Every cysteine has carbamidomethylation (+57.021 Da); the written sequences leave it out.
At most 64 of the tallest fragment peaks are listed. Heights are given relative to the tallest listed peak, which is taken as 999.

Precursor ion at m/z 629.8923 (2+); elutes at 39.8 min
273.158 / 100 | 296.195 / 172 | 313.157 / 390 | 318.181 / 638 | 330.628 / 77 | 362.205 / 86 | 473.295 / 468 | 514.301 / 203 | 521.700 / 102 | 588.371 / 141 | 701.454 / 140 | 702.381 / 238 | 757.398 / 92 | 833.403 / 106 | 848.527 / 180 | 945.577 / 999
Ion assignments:
| m/z | ion |
|---|---|
| 362.205 | y4 |
| 588.371 | y6 |
| 701.454 | y7 |
| 848.527 | y8 |
| 945.577 | y9 |
| 473.295 | y9(2+) |
| 273.158 | y3-H2O |
| 296.195 | b3-H2O |
Best candidate: VTIPFLLLAGSK (0.90)
PTMs: none
Chemical formula: C61H103N13O15
Calculated mass: 1257.7697 Da
Precursor error: +0.3 ppm
Explained intensity: 55%
Bonds covered: 5 of 11
Organism: Myxococcus xanthus
Neutral mass: 1257.770 Da

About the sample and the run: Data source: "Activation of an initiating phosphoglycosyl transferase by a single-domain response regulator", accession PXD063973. The origin of the sample is Myxococcus xanthus DK 1622. Sample details: strain: DK1622 background; material: cells. Digestion of the proteins employed trypsin. Instrument used: Orbitrap Exploris 480. Fragmentation used: HCD.